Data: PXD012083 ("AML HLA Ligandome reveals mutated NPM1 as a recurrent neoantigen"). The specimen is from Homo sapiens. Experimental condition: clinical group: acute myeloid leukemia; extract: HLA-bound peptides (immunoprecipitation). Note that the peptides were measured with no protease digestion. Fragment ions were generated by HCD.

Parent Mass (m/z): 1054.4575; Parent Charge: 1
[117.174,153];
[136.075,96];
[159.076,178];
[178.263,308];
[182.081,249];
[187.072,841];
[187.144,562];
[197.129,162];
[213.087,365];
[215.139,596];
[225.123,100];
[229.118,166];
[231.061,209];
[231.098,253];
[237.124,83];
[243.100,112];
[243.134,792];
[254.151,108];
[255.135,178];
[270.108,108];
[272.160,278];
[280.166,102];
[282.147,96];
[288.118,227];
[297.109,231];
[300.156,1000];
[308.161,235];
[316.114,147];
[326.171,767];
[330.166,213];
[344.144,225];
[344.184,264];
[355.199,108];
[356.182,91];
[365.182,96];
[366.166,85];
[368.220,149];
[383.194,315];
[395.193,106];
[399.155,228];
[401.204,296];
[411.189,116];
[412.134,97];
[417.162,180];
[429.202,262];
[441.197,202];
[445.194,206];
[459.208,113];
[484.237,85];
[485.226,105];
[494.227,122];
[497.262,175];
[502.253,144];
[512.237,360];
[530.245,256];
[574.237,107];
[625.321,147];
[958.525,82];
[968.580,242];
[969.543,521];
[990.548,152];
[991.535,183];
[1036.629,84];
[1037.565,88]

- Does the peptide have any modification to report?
  No reportable modification.

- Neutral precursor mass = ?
  First m/z − 1.00728, then × 1: 1053.450 Da.

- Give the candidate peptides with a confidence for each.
  1. GEIETLDDY, probability 0.99

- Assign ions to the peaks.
  300.156: b3, 187.072: b2, 326.171: internal IET-18, 512.237: b5-18, 401.204: a4, 272.160: a3, 344.184: internal IET, 429.202: b4, 530.245: b5, 182.081: y1, 297.109: y2, 344.144: internal LDD, 330.166: internal TLD, 445.194: internal TLDD, 159.076: a2, 625.321: b6-18, 502.253: a5, 411.189: b4-18, 459.208: internal ETLD, 412.134: y3, 136.075: immonium Y

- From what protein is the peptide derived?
  GRB10-interacting GYF protein 2 (GIGYF2, Q6Y7W6), residues 1291 to 1299.